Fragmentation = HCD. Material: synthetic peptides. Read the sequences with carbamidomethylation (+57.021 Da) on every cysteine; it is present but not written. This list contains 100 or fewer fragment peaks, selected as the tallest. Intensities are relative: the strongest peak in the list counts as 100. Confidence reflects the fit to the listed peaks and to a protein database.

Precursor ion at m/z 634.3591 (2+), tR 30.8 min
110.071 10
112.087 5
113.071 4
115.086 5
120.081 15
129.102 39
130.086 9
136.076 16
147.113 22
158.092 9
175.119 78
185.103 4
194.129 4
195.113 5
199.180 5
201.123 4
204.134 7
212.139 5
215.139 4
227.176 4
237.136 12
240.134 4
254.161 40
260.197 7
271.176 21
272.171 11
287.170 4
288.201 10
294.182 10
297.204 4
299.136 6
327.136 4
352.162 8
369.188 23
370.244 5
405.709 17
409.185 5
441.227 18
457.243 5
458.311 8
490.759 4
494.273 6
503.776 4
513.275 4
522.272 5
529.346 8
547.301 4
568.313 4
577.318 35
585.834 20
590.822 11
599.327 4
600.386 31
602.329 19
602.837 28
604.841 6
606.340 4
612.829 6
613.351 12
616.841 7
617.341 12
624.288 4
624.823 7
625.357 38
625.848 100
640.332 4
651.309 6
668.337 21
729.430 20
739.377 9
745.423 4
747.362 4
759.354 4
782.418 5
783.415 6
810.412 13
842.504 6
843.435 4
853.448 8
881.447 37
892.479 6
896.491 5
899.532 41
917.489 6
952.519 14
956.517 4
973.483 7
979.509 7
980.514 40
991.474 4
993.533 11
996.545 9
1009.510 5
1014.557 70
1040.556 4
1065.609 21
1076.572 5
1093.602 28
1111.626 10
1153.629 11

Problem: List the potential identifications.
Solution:
* PRDGLEAAAVLR (99%)

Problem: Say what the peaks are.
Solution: precursor-NH3(2+) at 625.848; y1 at 175.119; y10 at 1014.557; y9 at 899.532; b10 at 980.514; b2 at 254.161; precursor-H2O(2+) at 625.357; b9 at 881.447; y11-NH3(2+) at 577.318; y6 at 600.386; b11 at 1093.602; b3 at 369.188; a11 at 1065.609; y2-NH3 at 271.176; b6 at 668.337; y11(2+) at 585.834; y7 at 729.430; b9(2+) at 441.227; b8(2+) at 405.709; a10 at 952.519; b8 at 810.412; b2-NH3 at 237.136; y11-NH3 at 1153.629; y2 at 288.201; y10-H2O at 996.545; y1-NH3 at 158.092; b7 at 739.377; b3-NH3 at 352.162; y5 at 529.346; a9 at 853.448; y4 at 458.311; y8 at 842.504; b6-NH3 at 651.309; b11-NH3 at 1076.572; a8 at 782.418; imm(R-NH3) at 112.087; b4-NH3 at 409.185; b5-NH3 at 522.272; y3-NH3 at 370.244; b11(2+) at 547.301; b10(2+) at 490.759

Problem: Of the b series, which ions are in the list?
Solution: b2, b3, b6, b7, b8, b9, b10 and b11.

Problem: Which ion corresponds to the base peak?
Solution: That's precursor-NH3(2+) at m/z 625.848, in other words the whole peptide after loss of ammonia.

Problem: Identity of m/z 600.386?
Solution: Ion: y6. m/z: 600.386. Corresponds to the last 6 residues (AAAVLR), charge 1+.